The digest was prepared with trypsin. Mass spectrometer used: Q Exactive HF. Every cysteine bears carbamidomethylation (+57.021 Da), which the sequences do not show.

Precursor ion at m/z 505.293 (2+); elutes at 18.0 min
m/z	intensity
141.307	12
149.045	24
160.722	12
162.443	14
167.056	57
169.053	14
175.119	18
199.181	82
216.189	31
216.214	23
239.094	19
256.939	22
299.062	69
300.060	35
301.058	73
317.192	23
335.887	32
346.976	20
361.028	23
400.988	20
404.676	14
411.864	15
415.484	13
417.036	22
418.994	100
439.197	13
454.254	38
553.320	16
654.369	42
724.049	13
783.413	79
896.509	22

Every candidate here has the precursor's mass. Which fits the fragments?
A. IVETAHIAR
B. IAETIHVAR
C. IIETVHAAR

Candidate C. Matches (b and y ions) = 2 for A, 2 for B and 7 for C.

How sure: 99%
Interpreted peaks: y1 175.119, y3 317.192, y4 454.254, y5 553.320, y6 654.369, y7 783.413, y8 896.509, a2 199.181